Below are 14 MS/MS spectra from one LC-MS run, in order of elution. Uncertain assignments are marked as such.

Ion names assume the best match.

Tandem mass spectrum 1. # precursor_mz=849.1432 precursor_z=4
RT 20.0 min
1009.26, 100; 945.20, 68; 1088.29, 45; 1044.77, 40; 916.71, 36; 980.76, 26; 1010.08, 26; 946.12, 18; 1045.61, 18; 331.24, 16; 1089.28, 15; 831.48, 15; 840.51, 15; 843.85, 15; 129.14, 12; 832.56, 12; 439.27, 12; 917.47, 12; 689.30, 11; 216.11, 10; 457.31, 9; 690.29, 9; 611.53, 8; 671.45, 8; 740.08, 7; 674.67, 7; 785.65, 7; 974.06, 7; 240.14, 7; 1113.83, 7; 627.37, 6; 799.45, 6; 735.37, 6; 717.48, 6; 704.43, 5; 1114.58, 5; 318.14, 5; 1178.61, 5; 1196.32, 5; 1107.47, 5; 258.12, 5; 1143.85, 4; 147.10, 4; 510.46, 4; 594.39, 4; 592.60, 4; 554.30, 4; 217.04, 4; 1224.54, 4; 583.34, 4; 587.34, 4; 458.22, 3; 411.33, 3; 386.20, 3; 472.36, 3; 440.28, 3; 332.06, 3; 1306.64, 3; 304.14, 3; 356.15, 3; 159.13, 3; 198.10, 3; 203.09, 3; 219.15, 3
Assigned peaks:
- y1, 147.10
- y3, 331.24
- y11, 1178.61
- y13 2+, 704.43
- y14 2+, 740.08
- y18 2+, 916.71
- y18 3+, 611.53
- y19 2+, 945.20
- y20 2+, 980.76
- y21 2+, 1009.26
- y23 2+, 1088.29
- y26 3+, 840.51
- b2, 258.12
- b3, 386.20
- b4, 457.31
- b5, 554.30
- b6, 689.30
- y1-H2O, 129.14
- y2-H2O, 216.11
- b2-H2O, 240.14
- b4-H2O, 439.27
- b6-H2O, 671.45
- y22 2+ or b22 2+, 1044.77
- b4 M+1, 458.22
Candidate: EQKAPC[+31.9898]VSESQSAGAGPANAATQGKEGPYSEPSK
Conf.: fairly confident
Calculated monoisotopic mass: 3392.5427 Da; Backbone bonds with an ion: 16 of 33

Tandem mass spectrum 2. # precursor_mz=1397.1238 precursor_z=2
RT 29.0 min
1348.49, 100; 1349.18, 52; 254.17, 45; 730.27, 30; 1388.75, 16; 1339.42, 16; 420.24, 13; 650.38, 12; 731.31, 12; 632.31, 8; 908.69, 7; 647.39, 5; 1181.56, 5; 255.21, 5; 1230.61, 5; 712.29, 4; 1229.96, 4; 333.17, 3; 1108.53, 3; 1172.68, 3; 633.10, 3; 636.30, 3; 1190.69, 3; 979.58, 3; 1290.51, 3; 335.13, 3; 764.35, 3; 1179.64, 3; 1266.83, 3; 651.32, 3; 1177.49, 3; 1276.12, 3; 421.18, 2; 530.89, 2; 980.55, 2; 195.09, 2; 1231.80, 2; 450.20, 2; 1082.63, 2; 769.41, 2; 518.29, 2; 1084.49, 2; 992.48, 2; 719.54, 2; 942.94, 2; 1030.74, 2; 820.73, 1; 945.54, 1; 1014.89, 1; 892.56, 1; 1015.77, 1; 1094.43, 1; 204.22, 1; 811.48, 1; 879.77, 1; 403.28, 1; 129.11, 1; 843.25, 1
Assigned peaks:
- y3, 335.13
- y4, 450.20
- y5, 636.30
- y6, 764.35
- y8, 979.58
- y9, 1108.53
- y10, 1179.64
- b2, 254.17
- b6, 730.27
- y11-H2O, 1290.51
- b3-H2O, 333.17
- b4-H3PO4, 420.24
- b6-H3PO4, 632.31
- b6-H2O, 712.29
- precursor-H3PO4 2+, 1348.49
- b4-H3PO4 M+1, 421.18
- b6 M+1, 731.31
Candidate: RPPS[+79.9663]PDPNTKVSEEAESQQWDTSK
Conf.: fairly confident
Calculated monoisotopic mass: 2792.2290 Da; Backbone bonds with an ion: 9 of 23

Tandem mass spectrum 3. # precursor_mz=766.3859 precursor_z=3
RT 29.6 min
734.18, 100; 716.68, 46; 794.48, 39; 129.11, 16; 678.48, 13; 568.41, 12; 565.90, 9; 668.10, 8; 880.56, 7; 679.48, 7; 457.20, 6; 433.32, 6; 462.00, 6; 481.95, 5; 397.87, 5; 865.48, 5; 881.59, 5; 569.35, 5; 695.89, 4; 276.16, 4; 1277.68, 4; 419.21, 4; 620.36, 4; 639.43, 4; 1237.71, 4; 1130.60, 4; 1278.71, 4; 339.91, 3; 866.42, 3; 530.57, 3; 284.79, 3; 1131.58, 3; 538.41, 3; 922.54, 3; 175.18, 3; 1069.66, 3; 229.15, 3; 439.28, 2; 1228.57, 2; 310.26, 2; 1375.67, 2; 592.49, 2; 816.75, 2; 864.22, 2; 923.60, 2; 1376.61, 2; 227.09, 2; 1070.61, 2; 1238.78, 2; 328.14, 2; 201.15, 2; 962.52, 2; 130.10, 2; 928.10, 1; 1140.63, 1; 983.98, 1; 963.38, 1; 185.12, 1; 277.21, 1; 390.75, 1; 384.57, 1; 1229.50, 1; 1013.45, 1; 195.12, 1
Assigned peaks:
- y1, 175.18
- y5, 568.41
- y5 2+, 284.79
- y7, 794.48
- y7 2+, 397.87
- y8, 922.54
- y8 2+, 462.00
- y9, 1069.66
- y10, 1140.63
- y11, 1237.71
- y12 2+, 668.10
- y13 2+, 716.68
- b11, 1228.57
- b12, 1375.67
- y2-NH3, 229.15
- b2-NH3, 227.09
- b8-H3PO4 2+, 433.32
- b9-H3PO4, 962.52
- b9-H3PO4 2+, 481.95
- b11-H3PO4, 1130.60
- b11-H3PO4 2+, 565.90
- b12-H3PO4, 1277.68
- b12-H3PO4 2+, 639.43
- b15-H3PO4 2+, 816.75
- precursor-H3PO4 3+, 734.18
- y5 M+1, 569.35
- y8 M+1, 923.60
- y9 M+1, 1070.61
- b11-H3PO4 M+1, 1131.58
- b11 M+1, 1229.50
- y11 M+1, 1238.78
- b12-H3PO4 M+1, 1278.71
- b12 M+1, 1376.61
Candidate: DQLRDAS[+79.9663]PPPAFKPEPPKAR
Conf.: fairly confident
Calculated monoisotopic mass: 2296.1365 Da; Backbone bonds with an ion: 9 of 19

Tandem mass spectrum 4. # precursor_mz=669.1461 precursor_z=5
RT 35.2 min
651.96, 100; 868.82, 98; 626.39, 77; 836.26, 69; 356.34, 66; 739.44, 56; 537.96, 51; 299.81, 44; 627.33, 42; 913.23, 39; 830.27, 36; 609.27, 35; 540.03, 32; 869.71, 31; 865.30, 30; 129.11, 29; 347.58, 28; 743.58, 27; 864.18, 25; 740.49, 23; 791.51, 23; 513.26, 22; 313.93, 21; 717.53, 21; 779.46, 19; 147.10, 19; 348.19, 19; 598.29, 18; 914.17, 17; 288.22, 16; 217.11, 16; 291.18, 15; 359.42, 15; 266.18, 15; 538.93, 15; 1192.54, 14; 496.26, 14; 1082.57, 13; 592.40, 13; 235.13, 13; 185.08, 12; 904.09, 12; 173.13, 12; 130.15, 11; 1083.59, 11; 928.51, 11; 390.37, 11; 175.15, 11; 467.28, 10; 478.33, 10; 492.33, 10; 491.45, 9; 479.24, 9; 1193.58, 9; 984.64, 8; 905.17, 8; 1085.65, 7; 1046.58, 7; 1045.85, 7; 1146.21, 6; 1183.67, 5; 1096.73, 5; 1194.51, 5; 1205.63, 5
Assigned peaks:
- y1, 147.10
- y4, 492.33
- y6, 717.53
- y6 2+, 359.42
- y9, 1082.57
- y10, 1183.67
- y10 2+, 592.40
- y13 2+, 743.58
- y16 2+, 913.23
- y17 3+, 651.96
- y18 2+, 1045.85
- y22 3+, 836.26
- y23 3+, 868.82
- b4, 513.26
- b5, 626.39
- b5 2+, 313.93
- b6, 739.44
- y1-H2O, 129.11
- y9-H3PO4, 984.64
- y10-H3PO4, 1085.65
- y16-H2O 2+, 904.09
- y19-H3PO4 2+, 1046.58
- y20-H3PO4 2+, 1096.73
- b4-NH3, 496.26
- y16 3+ or b5-NH3, 609.27
- b5 M+1, 627.33
- b6 M+1, 740.49
- y9 M+1, 1083.59
Candidate: FNHNLLPSETVHKPELSSKTPTS[+79.9663]PKTLMK
Conf.: fairly confident
Close rivals: FNHNLLPSETVHKPELSSKTPT[+79.9663]SPKTLMK (doubtful); FNHNLLPSETVHKPELSSKT[+79.9663]PTSPKTLMK (doubtful)
The peaks do not settle the modification site.
Calculated monoisotopic mass: 3340.6891 Da; Backbone bonds with an ion: 13 of 28

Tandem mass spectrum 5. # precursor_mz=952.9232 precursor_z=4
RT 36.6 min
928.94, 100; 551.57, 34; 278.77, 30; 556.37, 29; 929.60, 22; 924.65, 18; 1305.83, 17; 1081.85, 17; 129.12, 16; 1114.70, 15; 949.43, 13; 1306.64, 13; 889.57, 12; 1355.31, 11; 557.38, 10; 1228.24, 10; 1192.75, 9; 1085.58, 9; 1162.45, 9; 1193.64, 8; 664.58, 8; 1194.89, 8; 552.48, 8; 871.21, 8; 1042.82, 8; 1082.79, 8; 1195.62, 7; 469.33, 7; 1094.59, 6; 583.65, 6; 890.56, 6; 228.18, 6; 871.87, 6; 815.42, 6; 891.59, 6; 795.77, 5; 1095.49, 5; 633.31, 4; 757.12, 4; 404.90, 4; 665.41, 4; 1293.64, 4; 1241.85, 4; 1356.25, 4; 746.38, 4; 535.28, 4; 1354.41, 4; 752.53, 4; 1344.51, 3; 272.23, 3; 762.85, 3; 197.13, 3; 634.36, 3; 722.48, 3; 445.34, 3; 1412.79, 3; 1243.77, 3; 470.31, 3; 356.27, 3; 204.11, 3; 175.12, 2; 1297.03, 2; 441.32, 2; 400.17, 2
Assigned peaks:
- y1, 175.12
- y5, 556.37
- y5 2+, 278.77
- y7 2+, 404.90
- y12 2+, 722.48
- b2, 228.18
- b3, 356.27
- b4, 469.33
- b7, 752.53
- b8, 889.57
- b10 2+, 551.57
- b12 2+, 664.58
- y15-H3PO4 2+, 871.87
- y19-H3PO4 2+, 1094.59
- y28 3+ or y29-H3PO4 3+, 1081.85
- y21-H3PO4 2+ or y20 2+, 1192.75
- y23-H3PO4 2+ or y22 2+, 1305.83
- b4 M+1, 470.31
- y5 M+1, 557.38
- b8 M+1, 890.56
Candidate: KVQIPVSHPDPEPVSDNEDDS[+79.9663]YDEEVHDPRAGR
Conf.: fairly confident
Calculated monoisotopic mass: 3807.6650 Da; Backbone bonds with an ion: 11 of 32

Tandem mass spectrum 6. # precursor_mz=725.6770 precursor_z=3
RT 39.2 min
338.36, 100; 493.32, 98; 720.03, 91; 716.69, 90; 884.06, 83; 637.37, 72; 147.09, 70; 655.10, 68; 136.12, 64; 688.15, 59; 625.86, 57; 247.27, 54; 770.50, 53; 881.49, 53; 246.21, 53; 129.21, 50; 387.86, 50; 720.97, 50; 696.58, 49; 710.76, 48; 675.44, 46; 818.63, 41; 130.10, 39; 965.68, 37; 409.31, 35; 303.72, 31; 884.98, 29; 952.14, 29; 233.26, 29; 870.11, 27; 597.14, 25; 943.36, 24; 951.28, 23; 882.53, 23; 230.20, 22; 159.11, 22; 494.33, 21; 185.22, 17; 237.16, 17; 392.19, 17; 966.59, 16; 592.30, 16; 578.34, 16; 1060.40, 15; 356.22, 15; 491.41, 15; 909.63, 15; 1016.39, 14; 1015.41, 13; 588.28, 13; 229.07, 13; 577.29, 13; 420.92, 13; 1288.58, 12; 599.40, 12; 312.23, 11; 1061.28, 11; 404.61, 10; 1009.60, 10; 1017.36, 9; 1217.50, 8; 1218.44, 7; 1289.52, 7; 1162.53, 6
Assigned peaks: -
Candidate: none found

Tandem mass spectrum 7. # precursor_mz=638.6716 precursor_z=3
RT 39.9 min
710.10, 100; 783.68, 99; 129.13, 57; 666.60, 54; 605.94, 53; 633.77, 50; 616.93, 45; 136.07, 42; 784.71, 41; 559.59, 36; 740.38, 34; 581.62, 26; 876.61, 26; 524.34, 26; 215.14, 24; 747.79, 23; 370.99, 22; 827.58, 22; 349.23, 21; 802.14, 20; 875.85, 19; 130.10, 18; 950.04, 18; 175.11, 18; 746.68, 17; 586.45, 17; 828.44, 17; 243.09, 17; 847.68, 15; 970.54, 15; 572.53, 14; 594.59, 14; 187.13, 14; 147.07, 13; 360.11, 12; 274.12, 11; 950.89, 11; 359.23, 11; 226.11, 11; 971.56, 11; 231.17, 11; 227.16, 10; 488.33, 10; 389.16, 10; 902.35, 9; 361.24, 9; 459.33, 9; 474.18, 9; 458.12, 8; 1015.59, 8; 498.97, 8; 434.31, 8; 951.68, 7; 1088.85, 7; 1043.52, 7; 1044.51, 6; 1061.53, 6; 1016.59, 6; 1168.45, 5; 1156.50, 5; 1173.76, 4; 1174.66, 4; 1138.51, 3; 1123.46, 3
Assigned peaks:
- y1, 175.11
- y4, 572.53
- y6, 740.38
- y8, 970.54
- y15 2+, 827.58
- b3, 389.16
- b11, 1173.76
- y10-H2O, 1138.51
- b2-NH3, 243.09
- y6 2+ or b3-H2O, 370.99
- y8 M+1, 971.56
- b11 M+1, 1174.66
Candidate: MKELGPTSVTEPAHFLR isolated at M+1
Conf.: confident
Calculated monoisotopic mass: 1911.9877 Da; Backbone bonds with an ion: 6 of 16

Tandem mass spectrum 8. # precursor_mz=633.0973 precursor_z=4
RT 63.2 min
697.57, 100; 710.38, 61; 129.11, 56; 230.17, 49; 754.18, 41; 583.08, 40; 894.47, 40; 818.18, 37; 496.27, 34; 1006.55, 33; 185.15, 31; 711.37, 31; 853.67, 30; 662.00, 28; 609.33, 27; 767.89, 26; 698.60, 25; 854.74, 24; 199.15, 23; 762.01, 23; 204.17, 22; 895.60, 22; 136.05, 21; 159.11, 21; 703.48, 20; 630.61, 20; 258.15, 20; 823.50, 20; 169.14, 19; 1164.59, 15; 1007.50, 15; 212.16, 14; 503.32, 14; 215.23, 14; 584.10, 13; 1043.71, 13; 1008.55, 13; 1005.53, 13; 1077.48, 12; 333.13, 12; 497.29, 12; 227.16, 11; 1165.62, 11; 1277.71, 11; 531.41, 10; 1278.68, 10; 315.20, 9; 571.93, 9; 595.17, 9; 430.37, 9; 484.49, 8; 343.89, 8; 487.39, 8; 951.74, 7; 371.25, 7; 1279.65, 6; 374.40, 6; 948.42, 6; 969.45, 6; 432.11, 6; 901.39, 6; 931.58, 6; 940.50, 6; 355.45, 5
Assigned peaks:
- y2, 204.17
- y3, 333.13
- y4, 496.27
- y5, 609.33
- y6, 710.38
- y7, 823.50
- y8, 894.47
- b2, 230.17
- b9 2+, 484.49
- b12 2+, 662.00
- b13 2+, 697.57
- b14 2+, 754.18
- b15 2+, 818.18
- b16 2+, 853.67
- y1-H2O, 129.11
- y3-H2O, 315.20
- y9-NH3, 1005.53
- b2-H2O, 212.16
- b18-H2O 2+, 951.74
- immonium Y, 136.05
- y4 M+1, 497.29
- y6 M+1, 711.37
- y8 M+1, 895.60
Candidate: TKPVTGNLRPEEALQALTIYEGK isolated at M+1
Conf.: fairly confident
Calculated monoisotopic mass: 2527.3646 Da; Backbone bonds with an ion: 12 of 22

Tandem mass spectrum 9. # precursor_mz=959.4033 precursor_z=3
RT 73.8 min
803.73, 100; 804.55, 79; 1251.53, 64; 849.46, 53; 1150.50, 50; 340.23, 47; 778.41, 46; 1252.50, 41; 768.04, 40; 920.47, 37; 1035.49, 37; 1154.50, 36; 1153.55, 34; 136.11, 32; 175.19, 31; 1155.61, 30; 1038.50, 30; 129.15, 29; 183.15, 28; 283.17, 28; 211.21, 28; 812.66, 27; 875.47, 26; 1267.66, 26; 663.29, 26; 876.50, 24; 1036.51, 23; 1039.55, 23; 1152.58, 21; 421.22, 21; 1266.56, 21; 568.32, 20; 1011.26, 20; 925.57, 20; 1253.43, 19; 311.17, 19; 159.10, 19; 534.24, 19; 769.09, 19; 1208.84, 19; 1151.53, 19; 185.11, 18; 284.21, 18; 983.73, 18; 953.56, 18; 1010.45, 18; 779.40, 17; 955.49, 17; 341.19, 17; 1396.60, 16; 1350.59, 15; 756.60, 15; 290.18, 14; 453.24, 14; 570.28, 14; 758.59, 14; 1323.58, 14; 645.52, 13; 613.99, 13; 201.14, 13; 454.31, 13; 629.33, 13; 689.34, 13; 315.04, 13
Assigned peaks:
- y1, 175.19
- y2, 290.18
- y3, 421.22
- y4, 534.24
- y5, 663.29
- y6, 778.41
- y7, 849.46
- y8, 920.47
- y9, 1035.49
- y10, 1150.50
- y11, 1251.53
- y12, 1350.59
- y14 2+, 768.04
- y19-H2O 2+, 1010.45
- b7-H2O, 689.34
- b13-H2O, 1323.58
- immonium W, 159.10
- y6 M+1, 779.40
- y9 M+1, 1036.51
- y10 M+1, 1151.53
- y11 M+1, 1252.50
Candidate: GSTSSWTMGTEESPSVTDDAADEIMDR isolated at M+1
Conf.: confident
Calculated monoisotopic mass: 2874.1808 Da; Backbone bonds with an ion: 13 of 26

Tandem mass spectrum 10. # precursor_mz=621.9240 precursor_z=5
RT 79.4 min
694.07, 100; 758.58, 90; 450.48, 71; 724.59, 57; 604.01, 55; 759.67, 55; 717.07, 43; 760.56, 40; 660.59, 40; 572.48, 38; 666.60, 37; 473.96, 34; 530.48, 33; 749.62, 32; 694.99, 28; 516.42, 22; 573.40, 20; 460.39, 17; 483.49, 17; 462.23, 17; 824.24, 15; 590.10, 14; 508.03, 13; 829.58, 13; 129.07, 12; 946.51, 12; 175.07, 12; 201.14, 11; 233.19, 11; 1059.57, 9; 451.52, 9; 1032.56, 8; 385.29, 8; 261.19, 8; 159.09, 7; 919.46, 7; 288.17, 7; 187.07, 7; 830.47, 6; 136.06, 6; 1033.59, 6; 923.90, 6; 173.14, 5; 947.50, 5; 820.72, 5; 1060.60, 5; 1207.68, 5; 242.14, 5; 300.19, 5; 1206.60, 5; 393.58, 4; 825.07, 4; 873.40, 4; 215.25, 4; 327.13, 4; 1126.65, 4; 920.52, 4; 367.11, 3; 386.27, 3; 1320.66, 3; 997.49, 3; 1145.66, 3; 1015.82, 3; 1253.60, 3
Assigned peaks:
- y1, 175.07
- y7 2+, 450.48
- y8 2+, 508.03
- y9 2+, 572.48
- y13 2+, 758.58
- y15 2+, 829.58
- b2, 261.19
- b8, 946.51
- b8 2+, 473.96
- b9, 1059.57
- b9 2+, 530.48
- b10, 1206.60
- b10 2+, 604.01
- b11 2+, 660.59
- b12 2+, 724.59
- y3-NH3, 385.29
- y8-NH3, 997.49
- y9-NH3, 1126.65
- y13-H2O 2+, 749.62
- y16-H2O 3+, 590.10
- a2, 233.19
- y12 2+ or b6, 694.07
- immonium Y, 136.06
- b8 M+1, 947.50
- b9 M+1, 1060.60
Candidate: IFYGRGDHIFLQAAEGSVEDIRDIVQR isolated at M+1
Conf.: confident
Calculated monoisotopic mass: 3103.5839 Da; Backbone bonds with an ion: 11 of 26

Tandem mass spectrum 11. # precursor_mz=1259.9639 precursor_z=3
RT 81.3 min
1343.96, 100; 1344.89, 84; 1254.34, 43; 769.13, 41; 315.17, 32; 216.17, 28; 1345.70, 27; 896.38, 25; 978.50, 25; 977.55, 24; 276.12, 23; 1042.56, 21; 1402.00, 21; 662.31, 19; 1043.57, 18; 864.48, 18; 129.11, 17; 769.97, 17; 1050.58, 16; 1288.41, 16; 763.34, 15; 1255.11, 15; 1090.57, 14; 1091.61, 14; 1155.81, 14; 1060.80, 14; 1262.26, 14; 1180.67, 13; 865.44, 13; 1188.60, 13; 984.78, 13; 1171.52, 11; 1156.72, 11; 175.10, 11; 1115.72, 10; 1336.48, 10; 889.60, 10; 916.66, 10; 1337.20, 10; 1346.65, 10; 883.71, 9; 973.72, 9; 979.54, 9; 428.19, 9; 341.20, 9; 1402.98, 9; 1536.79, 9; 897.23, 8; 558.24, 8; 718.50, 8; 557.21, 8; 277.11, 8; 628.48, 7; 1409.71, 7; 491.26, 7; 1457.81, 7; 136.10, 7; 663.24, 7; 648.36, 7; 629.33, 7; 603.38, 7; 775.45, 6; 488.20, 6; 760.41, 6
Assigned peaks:
- y1, 175.10
- y2, 276.12
- y6, 662.31
- y7, 763.34
- y8, 864.48
- y9, 977.55
- y10, 1090.57
- y14 2+, 775.45
- b2, 216.17
- b3, 315.17
- b4, 428.19
- b5, 557.21
- b17 2+, 984.78
- b23 2+, 1343.96
- y6 M+1, 663.24
Candidate: SQVIEKFEALDIEKAEHMETNMLILTTPSSDTR isolated at M+1
Conf.: leaning

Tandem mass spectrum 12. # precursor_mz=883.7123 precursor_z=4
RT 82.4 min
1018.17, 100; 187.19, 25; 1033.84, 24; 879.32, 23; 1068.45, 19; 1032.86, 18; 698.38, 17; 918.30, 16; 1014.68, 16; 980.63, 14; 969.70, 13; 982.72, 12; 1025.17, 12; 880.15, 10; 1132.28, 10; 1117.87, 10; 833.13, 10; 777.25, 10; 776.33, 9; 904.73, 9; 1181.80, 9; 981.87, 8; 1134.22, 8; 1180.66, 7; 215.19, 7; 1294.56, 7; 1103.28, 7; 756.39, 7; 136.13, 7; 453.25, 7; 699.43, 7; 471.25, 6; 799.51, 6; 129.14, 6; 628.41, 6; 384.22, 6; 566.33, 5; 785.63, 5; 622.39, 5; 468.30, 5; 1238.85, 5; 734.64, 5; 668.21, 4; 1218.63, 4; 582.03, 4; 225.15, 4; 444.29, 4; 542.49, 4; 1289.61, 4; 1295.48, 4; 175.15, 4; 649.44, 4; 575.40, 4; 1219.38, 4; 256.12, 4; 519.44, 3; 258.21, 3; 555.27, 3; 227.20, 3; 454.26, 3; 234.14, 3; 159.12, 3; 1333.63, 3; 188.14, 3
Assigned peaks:
- y1, 175.15
- y7, 756.39
- y15 2+, 833.13
- y17 2+, 918.30
- y19 2+, 1032.86
- y20 2+, 1068.45
- y21 2+, 1117.87
- y23 2+, 1238.85
- y31 3+, 1132.28
- b2, 225.15
- b4 2+, 234.14
- b19 2+, 1033.84
- b22 2+, 1219.38
- y3-H2O, 384.22
- y9-NH3, 980.63
- b19-H2O 2+ or b28 3+, 1025.17
- precursor-H2O 4+, 879.32
Candidate: HSELTEEKTLEVATQAVLSVRDPQLPCPGLNR isolated at M+1
Conf.: fairly confident
Calculated monoisotopic mass: 3529.8199 Da; Backbone bonds with an ion: 13 of 31

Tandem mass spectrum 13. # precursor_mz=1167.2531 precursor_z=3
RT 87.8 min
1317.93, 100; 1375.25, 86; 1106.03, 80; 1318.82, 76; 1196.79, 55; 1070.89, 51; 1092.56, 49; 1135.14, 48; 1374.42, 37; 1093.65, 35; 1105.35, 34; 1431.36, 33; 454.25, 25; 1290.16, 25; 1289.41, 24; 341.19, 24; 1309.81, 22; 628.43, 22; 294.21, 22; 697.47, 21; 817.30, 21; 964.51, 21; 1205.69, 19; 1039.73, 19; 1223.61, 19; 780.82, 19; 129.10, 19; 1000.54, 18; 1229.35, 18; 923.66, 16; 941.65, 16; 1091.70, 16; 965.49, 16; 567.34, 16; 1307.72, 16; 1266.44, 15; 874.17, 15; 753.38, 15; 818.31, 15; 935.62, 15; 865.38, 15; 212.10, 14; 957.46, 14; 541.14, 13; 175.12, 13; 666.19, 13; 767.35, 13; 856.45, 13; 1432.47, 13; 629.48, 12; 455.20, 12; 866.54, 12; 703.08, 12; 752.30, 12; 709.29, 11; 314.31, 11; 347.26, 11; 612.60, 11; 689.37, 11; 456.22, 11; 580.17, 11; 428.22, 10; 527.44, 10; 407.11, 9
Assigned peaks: -
Candidate: unassigned

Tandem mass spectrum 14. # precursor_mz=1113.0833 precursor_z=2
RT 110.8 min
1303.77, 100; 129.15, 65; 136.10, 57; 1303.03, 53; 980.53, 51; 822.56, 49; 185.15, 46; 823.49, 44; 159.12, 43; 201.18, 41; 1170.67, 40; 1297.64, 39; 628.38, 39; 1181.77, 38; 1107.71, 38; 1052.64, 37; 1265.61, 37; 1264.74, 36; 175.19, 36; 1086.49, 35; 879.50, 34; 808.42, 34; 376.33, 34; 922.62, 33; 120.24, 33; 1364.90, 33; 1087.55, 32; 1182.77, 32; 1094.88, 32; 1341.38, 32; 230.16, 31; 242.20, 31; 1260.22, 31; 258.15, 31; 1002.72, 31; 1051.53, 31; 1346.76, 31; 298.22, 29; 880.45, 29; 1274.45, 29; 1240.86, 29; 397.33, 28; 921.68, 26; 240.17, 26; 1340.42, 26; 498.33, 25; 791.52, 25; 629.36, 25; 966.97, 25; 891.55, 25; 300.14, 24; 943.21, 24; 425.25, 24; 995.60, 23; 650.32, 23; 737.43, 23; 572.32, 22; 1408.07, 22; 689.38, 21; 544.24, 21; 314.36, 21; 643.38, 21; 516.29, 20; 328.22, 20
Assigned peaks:
- y4, 498.33
- y8, 922.62
- y11, 1265.61
- y12, 1364.90
- b2, 201.18
- b12, 1303.77
- y1-H2O, 129.15
- b11-H2O, 1170.67
- immonium F, 120.24
- immonium Y, 136.10
Candidate: ISYQQLGAVLDDVPVQ[+0.9840]GFFK
Conf.: doubtful
Close rivals: ISYQQLGAVLDDVPVQGFFK isolated at M+1 (doubtful); ISYQQ[+0.9840]LGAVLDDVPVQGFFK (doubtful)

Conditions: The sample was prepared from Mus musculus. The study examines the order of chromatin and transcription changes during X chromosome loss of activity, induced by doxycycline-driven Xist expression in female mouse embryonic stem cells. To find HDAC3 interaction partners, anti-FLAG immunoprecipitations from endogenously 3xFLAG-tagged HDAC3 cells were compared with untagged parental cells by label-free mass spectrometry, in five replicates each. The peptides come from proteins digested with trypsin. Setup: Orbitrap Fusion, HCD. Low-resolution MS/MS; allow 0.5 m/z on fragment masses.